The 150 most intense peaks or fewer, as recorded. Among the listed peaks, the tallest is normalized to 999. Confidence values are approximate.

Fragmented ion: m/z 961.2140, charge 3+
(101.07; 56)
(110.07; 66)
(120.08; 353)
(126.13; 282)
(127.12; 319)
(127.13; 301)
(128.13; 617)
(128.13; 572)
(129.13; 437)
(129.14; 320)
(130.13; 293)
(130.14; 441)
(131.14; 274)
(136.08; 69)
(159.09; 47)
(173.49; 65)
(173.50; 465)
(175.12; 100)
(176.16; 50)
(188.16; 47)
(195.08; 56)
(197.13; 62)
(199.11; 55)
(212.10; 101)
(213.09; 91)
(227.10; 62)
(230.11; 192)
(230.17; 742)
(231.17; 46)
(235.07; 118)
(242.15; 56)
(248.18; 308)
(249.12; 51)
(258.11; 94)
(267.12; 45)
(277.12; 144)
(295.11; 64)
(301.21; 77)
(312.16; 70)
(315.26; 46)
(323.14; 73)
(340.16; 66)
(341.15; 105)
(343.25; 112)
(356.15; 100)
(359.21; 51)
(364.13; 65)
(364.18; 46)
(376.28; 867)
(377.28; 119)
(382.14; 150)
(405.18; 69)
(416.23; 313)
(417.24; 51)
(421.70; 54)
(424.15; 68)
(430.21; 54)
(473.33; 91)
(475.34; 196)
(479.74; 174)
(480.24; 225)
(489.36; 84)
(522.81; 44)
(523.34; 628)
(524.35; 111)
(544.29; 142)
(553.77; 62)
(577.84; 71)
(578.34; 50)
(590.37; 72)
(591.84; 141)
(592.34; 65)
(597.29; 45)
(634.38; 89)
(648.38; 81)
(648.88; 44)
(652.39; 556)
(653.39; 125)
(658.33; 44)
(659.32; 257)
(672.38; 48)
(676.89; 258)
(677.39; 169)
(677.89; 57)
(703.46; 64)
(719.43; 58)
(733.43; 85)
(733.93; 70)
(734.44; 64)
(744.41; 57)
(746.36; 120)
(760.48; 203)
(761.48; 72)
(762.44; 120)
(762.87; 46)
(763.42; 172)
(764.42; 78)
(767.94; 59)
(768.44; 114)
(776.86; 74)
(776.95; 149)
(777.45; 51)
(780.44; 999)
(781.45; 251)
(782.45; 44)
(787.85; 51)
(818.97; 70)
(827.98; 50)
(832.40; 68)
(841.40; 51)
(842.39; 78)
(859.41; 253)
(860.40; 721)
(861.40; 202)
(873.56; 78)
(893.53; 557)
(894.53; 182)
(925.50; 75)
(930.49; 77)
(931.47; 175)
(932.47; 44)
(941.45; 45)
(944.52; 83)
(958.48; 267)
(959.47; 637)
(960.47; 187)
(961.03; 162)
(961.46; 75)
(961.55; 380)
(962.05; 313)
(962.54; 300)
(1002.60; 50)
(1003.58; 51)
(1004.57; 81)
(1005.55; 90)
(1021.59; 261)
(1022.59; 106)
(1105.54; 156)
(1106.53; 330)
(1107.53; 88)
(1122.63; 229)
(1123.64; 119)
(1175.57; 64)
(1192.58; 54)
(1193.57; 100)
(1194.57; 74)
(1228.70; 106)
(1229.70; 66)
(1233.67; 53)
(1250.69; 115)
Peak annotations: tag reporter at 126.13; tag reporter at 127.12; tag reporter at 127.13; tag reporter at 128.13; tag reporter at 128.13; tag reporter at 129.13; tag reporter at 129.14; tag reporter at 130.13; tag reporter at 130.14; tag reporter at 131.14; tag ion at 230.17; tag ion isotope at 231.17; b1 at 359.21; y2 at 475.34; y3 at 590.37; b8²⁺ at 591.84; b8²⁺ isotope at 592.34; b9²⁺ at 648.38; b9²⁺ isotope at 648.88; b10²⁺ at 676.89; b10²⁺ isotope at 677.39; b10²⁺ 2nd isotope at 677.89; y4 at 703.46; b11²⁺ at 733.43; b11²⁺ isotope at 733.93; b11²⁺ 2nd isotope at 734.44; y5 at 760.48; y5 isotope at 761.48; b12-H2O²⁺ at 767.94; b12²⁺ at 776.95; b12²⁺ isotope at 777.45; b13-NH3²⁺ at 818.97; y6 at 873.56; y7 at 1002.60; y9 at 1228.70; y9 isotope at 1229.70
Ranked matches:
1. (+229.16)-ELRPTLNELGISTPEELGLDK(+229.16)V: 0.90
Modifications: a TMT 6/10/11-plex tag on the N-terminus and a TMT 6/10/11-plex tag on K21 | Elemental formula: C122[13C]8H219N29[15N]2O41 | Calculated mass: 2880.6214 Da | Cleavages seen: 13 of 21 | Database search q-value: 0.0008 | Cleavage: one end was not made by the enzyme | Stretches of unproven order: L2-E8, P14-E15, K21-V22

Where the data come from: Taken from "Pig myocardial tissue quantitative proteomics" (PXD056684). The sample originates from Sus scrofa domesticus. Conditions of this sample: strain: Large White; material: myocardial tissue. The peptides come from proteins digested with trypsin. For these measurements the instrument was Orbitrap Fusion and fragmentation was done by HCD.